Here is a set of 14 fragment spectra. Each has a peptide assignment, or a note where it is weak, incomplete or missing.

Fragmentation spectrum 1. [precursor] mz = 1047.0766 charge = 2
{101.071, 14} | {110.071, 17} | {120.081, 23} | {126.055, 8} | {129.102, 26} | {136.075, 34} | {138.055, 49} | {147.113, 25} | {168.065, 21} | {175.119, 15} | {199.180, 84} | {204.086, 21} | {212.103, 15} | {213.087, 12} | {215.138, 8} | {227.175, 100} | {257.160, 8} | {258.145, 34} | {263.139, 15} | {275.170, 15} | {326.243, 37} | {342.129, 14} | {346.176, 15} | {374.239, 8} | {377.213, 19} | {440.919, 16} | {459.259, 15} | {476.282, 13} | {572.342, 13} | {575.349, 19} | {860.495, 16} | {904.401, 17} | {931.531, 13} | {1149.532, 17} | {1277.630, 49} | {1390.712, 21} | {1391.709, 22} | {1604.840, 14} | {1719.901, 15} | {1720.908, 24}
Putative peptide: LIVYTILPNEELIADVQK with a sodium ion in place of a proton (+21.982 Da) (unlocalised) - 0.40
Peak annotations: 227.175 is b2 | 199.180 is a2 | 1277.630 is y11 | 326.243 is b3 | 136.075 is imm(Y) | 258.145 is y2-NH3 | 129.102 is y1-H2O | 147.113 is y1 | 1720.908 is b15 iso1 | 1391.709 is y12 iso1 | 1390.712 is y12 | 212.103 is int PN | 1719.901 is b15 | 263.139 is int VY | 275.170 is y2 | 1604.840 is y14 | 101.071 is imm(Q) | 572.342 is b5-H2O | 374.239 is y3 | 257.160 is y2-H2O | 215.138 is int TI

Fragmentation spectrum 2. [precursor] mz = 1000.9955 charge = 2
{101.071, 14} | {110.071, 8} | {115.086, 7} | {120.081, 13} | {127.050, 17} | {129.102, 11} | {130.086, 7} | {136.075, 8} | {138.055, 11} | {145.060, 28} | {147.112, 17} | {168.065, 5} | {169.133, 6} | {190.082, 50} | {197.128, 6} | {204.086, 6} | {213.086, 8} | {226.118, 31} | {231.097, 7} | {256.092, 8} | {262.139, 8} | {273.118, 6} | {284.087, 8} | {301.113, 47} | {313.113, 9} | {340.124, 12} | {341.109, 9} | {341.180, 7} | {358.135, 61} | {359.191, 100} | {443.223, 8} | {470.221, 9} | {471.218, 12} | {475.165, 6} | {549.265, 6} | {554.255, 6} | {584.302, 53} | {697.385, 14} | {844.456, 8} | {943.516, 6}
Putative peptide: (+57.02)-DQGLTEEDIVFLPQPDK - 0.65; else D(+57.02)QGLTEEDIVFLPQPDK - 0.05
The fragments leave the site open.
Peak annotations for the first candidate: 359.191 is y3 | 358.135 is b3 | 584.302 is y5 | 301.113 is b2 | 226.118 is int PQ | 145.060 is a1 | 147.112 is y1 | 697.385 is y6 | 101.071 is imm(Q) | 120.081 is imm(F) | 340.124 is b3-H2O | 471.218 is b4 | 129.102 is y1-H2O | 470.221 is y4-NH3 | 341.109 is b3-NH3 | 844.456 is y7 | 284.087 is b2-NH3 | 213.086 is int PD | 443.223 is a4 | 262.139 is y2 | 231.097 is int TE | 130.086 is y1-NH3 | 341.180 is y3-H2O | 273.118 is a2 | 554.255 is b5-H2O | 475.165 is int TEED | 943.516 is y8

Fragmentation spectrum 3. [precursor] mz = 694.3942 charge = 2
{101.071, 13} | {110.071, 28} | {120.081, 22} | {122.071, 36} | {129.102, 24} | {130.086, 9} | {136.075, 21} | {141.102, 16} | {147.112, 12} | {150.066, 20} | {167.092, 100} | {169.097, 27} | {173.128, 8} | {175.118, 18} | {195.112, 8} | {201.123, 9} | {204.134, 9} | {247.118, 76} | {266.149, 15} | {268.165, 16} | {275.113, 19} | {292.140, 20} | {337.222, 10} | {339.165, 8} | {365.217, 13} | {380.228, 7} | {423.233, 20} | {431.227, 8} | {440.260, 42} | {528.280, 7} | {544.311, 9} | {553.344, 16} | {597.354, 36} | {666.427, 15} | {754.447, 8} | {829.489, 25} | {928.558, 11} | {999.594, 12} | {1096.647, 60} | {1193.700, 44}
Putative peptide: H(+57.02)PPAVYLLPPAR - 0.45; else (+57.02)-HPPAVYLLPPAR - 0.40
The fragments leave the site open.
Peak annotations for the first candidate: 167.092 is a1 | 1096.647 is y10 | 1193.700 is y11 | 440.260 is y4 | 597.354 is y11 2+ | 110.071 is imm(H) | 169.097 is int PA | 829.489 is y7 | 136.075 is imm(Y) | 423.233 is y4-NH3 | 292.140 is b2 | 175.118 is y1 | 141.102 is int PA-CO | 268.165 is int PAV | 553.344 is y5 | 666.427 is y6 | 266.149 is int PPA | 365.217 is int PPAV | 999.594 is y9 | 928.558 is y8 | 544.311 is int PAVYL | 431.227 is int PAVY | 195.112 is int PP | 528.280 is int PPAVY

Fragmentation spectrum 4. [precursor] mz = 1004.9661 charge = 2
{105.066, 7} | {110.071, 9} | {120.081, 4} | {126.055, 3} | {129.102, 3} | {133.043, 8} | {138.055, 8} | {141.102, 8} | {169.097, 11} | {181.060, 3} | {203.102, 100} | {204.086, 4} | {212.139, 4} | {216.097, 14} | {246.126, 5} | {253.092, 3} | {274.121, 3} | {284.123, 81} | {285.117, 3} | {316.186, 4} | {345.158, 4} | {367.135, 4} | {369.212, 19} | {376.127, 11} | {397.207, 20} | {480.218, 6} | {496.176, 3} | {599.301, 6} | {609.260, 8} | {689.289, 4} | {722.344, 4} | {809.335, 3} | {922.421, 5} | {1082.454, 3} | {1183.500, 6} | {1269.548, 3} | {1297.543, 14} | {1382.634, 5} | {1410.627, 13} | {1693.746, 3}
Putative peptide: SQC(+57.02)LAEIEHDNIPADLPS - 0.90
Precursor mass error: -1.6 ppm
Cleavages seen: 8 of 17
Taxon: Rattus norvegicus
Order taken from the database: S1-Q2, L4-E6, I7-D10, P13-D15, P17-S18
Peak annotations: 203.102 is y2 | 284.123 is int PAD | 397.207 is int IPAD | 216.097 is b2 | 1297.543 is b11 | 1410.627 is b12 | 169.097 is int PA | 376.127 is b3 | 110.071 is imm(H) | 141.102 is int PA-CO | 133.043 is imm(C(cam)) | 599.301 is y6 | 1183.500 is b10 | 480.218 is int HDNI | 1382.634 is a12 | 246.126 is int C(+57.02)L-CO | 367.135 is int HDN | 345.158 is int C(+57.02)LA | 689.289 is b6 | 316.186 is y3 | 253.092 is int HD | 496.176 is int EHDN | 1269.548 is a11 | 274.121 is int C(+57.02)L | 1693.746 is b15

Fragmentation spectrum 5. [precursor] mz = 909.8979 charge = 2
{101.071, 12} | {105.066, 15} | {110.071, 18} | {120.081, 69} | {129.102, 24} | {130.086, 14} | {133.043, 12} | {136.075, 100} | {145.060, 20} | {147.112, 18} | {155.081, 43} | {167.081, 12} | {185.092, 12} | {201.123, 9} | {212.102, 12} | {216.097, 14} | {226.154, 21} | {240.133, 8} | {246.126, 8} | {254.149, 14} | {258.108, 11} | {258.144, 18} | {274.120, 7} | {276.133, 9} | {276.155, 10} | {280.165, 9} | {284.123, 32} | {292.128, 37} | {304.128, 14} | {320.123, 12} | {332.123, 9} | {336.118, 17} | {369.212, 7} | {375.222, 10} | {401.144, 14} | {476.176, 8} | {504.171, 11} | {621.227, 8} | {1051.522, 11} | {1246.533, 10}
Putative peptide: (+57.02)-DFPGVPYSGFDFNDGK - 0.20; else D(+57.02)FPGVPYSGFDFNDGK - 0.05
The fragments leave the site open.
Peak annotations for the first candidate: 136.075 is imm(Y) | 120.081 is imm(F) | 292.128 is a2 | 129.102 is y1-H2O | 145.060 is a1 | 147.112 is y1 | 130.086 is y1-NH3 | 254.149 is int PGV | 320.123 is b2 | 1246.533 is y11

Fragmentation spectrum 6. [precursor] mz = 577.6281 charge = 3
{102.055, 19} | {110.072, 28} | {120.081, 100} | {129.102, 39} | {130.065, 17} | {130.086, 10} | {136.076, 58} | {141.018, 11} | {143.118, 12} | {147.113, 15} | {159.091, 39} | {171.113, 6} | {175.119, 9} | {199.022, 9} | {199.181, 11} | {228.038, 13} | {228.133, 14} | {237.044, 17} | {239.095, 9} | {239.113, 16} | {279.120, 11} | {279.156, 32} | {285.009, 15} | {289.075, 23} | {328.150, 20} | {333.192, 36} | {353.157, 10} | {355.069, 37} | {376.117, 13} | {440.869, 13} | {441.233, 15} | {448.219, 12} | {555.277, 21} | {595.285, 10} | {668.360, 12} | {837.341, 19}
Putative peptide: (+57.02)-IGPTELLIEMEDWK - 0.85
Precursor mass error: +1.6 ppm
Cleavages seen: 8 of 13
Taxon: Rattus norvegicus
Order taken from the database: P3-E5, E9-E11
Peak annotations: 129.102 is y1-H2O | 159.091 is imm(W) | 333.192 is y2 | 555.277 is b5 | 328.150 is int PTE | 102.055 is imm(E) | 837.341 is y6 | 147.113 is y1 | 441.233 is int PTEL | 228.133 is b2 | 376.117 is int MED | 143.118 is a1 | 668.360 is b6 | 448.219 is y3 | 130.086 is y1-NH3 | 171.113 is b1

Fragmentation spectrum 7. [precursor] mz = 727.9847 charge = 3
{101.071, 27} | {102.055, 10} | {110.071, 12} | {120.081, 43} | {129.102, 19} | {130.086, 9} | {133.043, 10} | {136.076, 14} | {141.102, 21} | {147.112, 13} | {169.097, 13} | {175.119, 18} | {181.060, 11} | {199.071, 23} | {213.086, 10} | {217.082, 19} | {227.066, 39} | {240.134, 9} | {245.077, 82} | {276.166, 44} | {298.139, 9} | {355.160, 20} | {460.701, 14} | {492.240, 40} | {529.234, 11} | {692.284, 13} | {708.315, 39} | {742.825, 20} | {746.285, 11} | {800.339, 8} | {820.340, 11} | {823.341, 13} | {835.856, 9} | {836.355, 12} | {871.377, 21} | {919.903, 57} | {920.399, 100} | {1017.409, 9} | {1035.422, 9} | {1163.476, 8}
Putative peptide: EDVPAADLSDQVPDTDSETR with a sodium ion in place of a proton (+21.982 Da) (unlocalised) - 0.90
Taxon: Rattus norvegicus
Peak annotations: 920.399 is b9 | 245.077 is b2 | 919.903 is y17 2+ | 276.166 is y2 | 492.240 is y4 | 227.066 is b2-H2O | 708.315 is y6 | 101.071 is imm(Q) | 871.377 is y16 2+ | 141.102 is int PA-CO | 217.082 is a2 | 175.119 is y1 | 460.701 is y8 2+ | 169.097 is int PA | 823.341 is y7 | 836.355 is y15 2+ iso1 | 213.086 is int PD | 102.055 is a1 | 835.856 is y15 2+ | 1017.409 is b10-H2O | 1035.422 is b10 | 240.134 is int PAA | 800.339 is y14 2+ | 1163.476 is b11

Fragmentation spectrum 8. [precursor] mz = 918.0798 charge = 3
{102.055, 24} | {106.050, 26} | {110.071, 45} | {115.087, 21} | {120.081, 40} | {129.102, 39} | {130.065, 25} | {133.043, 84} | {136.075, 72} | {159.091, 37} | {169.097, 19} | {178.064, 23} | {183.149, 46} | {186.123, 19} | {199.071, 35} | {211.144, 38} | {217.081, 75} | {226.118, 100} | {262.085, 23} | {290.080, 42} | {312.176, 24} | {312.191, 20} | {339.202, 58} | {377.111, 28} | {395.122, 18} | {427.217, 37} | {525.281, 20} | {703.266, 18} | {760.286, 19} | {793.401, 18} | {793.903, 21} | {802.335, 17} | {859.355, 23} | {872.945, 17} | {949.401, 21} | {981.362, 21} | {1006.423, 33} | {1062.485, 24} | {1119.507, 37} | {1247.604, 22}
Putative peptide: YETH(+57.02)GDVFIKPQLWPLTDC(+57.02)C(+57.02)ES - 0.15; else (+57.02)-YETHGDVFIKPQLWPLTDC(+57.02)C(+57.02)ES - 0.15
The fragments leave the site open.
Peak annotations for the first candidate: 133.043 is imm(C(cam)) | 217.081 is y2-H2O | 136.075 is imm(Y) | 339.202 is int PQL | 110.071 is imm(H) | 120.081 is imm(F) | 427.217 is int PLTD | 159.091 is imm(W) | 1119.507 is b9 | 1006.423 is b8 | 377.111 is y3-H2O | 106.050 is y1 | 102.055 is imm(E) | 859.355 is b7 | 1247.604 is b10 | 981.362 is y8 | 793.903 is b13 2+ iso1 | 525.281 is int PQLW | 312.191 is int PLT | 760.286 is b6 | 793.401 is b13 2+ | 395.122 is y3

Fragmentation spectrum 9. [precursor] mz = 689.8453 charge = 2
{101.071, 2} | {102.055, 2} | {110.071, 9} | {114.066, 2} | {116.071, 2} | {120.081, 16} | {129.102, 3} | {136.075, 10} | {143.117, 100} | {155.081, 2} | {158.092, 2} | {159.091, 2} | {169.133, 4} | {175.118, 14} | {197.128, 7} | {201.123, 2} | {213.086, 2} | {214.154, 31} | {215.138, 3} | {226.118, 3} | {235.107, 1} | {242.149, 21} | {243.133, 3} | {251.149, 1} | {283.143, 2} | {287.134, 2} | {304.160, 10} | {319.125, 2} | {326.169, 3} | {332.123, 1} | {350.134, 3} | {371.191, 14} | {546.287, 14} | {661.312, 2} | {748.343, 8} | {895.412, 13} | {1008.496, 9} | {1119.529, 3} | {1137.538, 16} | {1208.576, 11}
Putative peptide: (+57.02)-IAELFSDLEER - 0.85
Precursor mass error: -1.1 ppm
Cleavages seen: 9 of 10
Taxon: Rattus norvegicus
Order taken from the database: L8-E9
Peak annotations: 143.117 is a1 | 214.154 is a2 | 242.149 is b2 | 1137.538 is y9 | 120.081 is imm(F) | 371.191 is b3 | 546.287 is y4 | 175.118 is y1 | 895.412 is y7 | 1208.576 is y10 | 304.160 is y2 | 1008.496 is y8 | 748.343 is y6 | 350.134 is int FSD | 243.133 is int EL | 215.138 is int EL-CO | 1119.529 is y9-H2O | 661.312 is y5 | 158.092 is y1-NH3 | 287.134 is y2-NH3 | 102.055 is imm(E) | 235.107 is int FS | 332.123 is int FSD-H2O

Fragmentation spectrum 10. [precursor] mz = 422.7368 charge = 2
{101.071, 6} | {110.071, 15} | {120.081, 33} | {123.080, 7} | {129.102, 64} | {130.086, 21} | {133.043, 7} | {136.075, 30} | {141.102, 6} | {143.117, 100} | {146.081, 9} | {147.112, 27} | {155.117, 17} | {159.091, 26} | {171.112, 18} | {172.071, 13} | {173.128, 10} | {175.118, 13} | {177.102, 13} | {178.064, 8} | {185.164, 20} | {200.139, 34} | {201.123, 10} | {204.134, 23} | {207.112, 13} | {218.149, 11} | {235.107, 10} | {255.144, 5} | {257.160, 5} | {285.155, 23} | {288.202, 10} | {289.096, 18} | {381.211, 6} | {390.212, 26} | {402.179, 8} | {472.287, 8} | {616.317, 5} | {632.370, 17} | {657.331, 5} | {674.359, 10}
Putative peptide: AVNGLWGK - 0.98
Precursor mass error: -1.5 ppm
Cleavages seen: 5 of 7
Order taken from the database: A1-V2, G4-L5
Peak annotations: 143.117 is a2 | 129.102 is y1-H2O | 147.112 is y1 | 390.212 is y3 | 159.091 is imm(W) | 285.155 is b3 | 204.134 is y2 | 130.086 is y1-NH3 | 171.112 is b2 | 172.071 is int NG | 674.359 is y6 | 257.160 is a3 | 657.331 is y6-NH3

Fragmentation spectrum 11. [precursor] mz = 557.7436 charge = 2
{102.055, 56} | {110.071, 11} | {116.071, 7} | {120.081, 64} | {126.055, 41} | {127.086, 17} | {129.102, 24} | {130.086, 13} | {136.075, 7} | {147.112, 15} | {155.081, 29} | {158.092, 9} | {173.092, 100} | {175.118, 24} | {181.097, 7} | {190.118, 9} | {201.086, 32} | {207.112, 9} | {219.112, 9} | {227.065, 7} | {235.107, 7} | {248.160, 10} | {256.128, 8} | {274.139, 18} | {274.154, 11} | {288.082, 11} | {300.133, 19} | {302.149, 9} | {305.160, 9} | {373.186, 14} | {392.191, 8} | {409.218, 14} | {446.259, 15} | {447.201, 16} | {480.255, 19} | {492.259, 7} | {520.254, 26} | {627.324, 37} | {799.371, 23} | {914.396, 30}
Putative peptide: AEN(+0.98)GDFASFR - 0.99
Precursor mass error: -0.0 ppm
Cleavages seen: 6 of 9
Taxon: Rattus norvegicus
Order taken from the database: A1-E2, G4-D5, S8-F9
Peak annotations: 173.092 is a2 | 120.081 is imm(F) | 102.055 is imm(E) | 627.324 is y5 | 201.086 is b2 | 914.396 is y8 | 175.118 is y1 | 799.371 is y7 | 480.255 is y4 | 409.218 is y3 | 288.082 is int N(+0.98)GD | 207.112 is int SF-CO | 219.112 is int FA | 305.160 is y2-NH3 | 158.092 is y1-NH3 | 392.191 is y3-NH3 | 235.107 is int SF

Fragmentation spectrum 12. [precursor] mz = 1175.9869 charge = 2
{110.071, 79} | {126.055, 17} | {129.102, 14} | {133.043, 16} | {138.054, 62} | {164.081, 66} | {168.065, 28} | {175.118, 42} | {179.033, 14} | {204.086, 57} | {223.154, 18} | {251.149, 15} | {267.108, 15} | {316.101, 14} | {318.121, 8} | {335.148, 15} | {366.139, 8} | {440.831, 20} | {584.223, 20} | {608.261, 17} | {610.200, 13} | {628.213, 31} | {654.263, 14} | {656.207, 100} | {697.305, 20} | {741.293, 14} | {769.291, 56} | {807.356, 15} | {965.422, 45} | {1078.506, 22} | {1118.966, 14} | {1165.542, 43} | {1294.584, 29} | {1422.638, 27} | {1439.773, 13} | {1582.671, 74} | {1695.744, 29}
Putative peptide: N(+0.98)GGC(+57.02)EHIC(+57.02)QESLGTAQC(+57.02)LC(+57.02)R - 0.90
Precursor mass error: +1.4 ppm
Cleavages seen: 11 of 19
Taxon: Rattus norvegicus
Order taken from the database: N1-H6, G13-T14, A15-Q16, C17-L18
Peak annotations: 656.207 is b6 | 110.071 is imm(H) | 1582.671 is y13 | 769.291 is b7 | 965.422 is y8 | 1165.542 is y10 | 175.118 is y1 | 628.213 is a6 | 1294.584 is y11 | 1695.744 is y14 | 1422.638 is y12 | 1078.506 is y9 | 223.154 is int HI-CO | 608.261 is y4 | 133.043 is imm(C(cam)) | 267.108 is int EH | 807.356 is y6 | 335.148 is y2 | 251.149 is int HI | 741.293 is a7 | 318.121 is y2-NH3

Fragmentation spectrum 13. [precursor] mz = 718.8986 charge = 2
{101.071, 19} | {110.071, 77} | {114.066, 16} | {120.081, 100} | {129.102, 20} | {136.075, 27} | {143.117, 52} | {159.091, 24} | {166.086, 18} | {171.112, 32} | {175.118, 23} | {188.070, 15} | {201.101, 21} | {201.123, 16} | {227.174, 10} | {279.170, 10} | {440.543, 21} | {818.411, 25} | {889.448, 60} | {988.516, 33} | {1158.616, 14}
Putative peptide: AVQHPDGLAVLGIF - 0.90
Precursor mass error: +0.2 ppm
Cleavages seen: 6 of 13
Taxon: Rattus norvegicus
Order taken from the database: A1-V2, Q3-L8, L11-G12
Peak annotations: 120.081 is imm(F) | 110.071 is imm(H) | 889.448 is b9 | 143.117 is a2 | 988.516 is b10 | 171.112 is b2 | 818.411 is b8 | 101.071 is imm(Q) | 166.086 is y1 | 1158.616 is b12 | 279.170 is y2

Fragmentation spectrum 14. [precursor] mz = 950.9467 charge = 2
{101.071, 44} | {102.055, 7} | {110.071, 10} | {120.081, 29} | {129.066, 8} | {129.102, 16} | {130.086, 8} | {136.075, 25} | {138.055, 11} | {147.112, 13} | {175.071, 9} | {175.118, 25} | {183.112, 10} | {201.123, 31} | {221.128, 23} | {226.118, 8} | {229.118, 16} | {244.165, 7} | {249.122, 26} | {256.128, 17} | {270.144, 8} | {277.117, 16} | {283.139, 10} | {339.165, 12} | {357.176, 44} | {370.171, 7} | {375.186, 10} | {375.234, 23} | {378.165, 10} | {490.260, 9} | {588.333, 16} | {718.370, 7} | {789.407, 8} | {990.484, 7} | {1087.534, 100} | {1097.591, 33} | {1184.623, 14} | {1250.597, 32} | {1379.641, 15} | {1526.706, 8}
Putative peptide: SSVTFEYPSNAVEDVTR - 0.99
Precursor mass error: -3.3 ppm
Cleavages seen: 11 of 16
Taxon: Rattus norvegicus
Order taken from the database: V3-T4, S9-N10, V12-E13, V15-T16
Peak annotations: 1087.534 is y10 | 357.176 is b4-H2O | 1250.597 is y11 | 201.123 is int VT | 120.081 is imm(F) | 249.122 is int TF | 175.118 is y1 | 136.075 is imm(Y) | 375.234 is y3 | 221.128 is int TF-CO | 256.128 is b3-H2O | 229.118 is int VE | 277.117 is int FE | 1379.641 is y12 | 378.165 is int TFE | 183.112 is int VT-H2O | 375.186 is b4 | 490.260 is y4 | 175.071 is b2 | 1526.706 is y13 | 789.407 is y7 | 990.484 is y9 | 370.171 is int PSNA | 102.055 is imm(E) | 718.370 is y6

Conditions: The sample was prepared from Rattus norvegicus. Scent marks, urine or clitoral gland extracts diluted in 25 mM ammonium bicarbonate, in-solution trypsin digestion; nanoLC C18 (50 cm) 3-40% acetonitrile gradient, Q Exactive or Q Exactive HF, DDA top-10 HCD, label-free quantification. The digestion used trypsin.